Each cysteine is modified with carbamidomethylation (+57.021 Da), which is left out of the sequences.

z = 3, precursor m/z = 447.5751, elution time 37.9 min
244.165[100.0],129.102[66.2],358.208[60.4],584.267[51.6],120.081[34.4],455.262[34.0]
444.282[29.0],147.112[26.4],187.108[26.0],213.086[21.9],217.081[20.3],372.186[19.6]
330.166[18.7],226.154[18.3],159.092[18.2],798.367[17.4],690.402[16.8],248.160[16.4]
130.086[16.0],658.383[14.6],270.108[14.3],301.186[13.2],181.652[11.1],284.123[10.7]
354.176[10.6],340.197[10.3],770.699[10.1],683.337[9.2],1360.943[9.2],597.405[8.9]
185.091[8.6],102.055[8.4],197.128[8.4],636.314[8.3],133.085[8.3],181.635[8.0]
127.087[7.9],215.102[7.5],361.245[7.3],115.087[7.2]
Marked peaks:
147.11 y1
244.17 y2
444.28 y4
658.38 y6
372.19 b4
584.27 b6
683.34 b7
798.37 b8
129.10 y1-H2O
130.09 y1-NH3
226.15 y2-H2O
354.18 b4-H2O
284.12 b6-NH3++
270.11 GPD internal
102.06 imm(E)
Assignment: KGEGPDVDVSLPK
Assignment confidence: very strong
Molecular formula: C58H97N15O21
Precursor error: +3.8 ppm
Bonds covered: 7 of 12
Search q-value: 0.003
Protein's organism: Mus musculus
Measured neutral mass: 1339.703 Da
Peptide ends: one end was not made by the enzyme
Stretches of unproven order: K1-G4, P5-D6, S10-L11

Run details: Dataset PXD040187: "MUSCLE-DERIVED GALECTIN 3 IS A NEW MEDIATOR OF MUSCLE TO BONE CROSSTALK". Derived from Mus musculus. Protease: trypsin. Spectra from Q Exactive.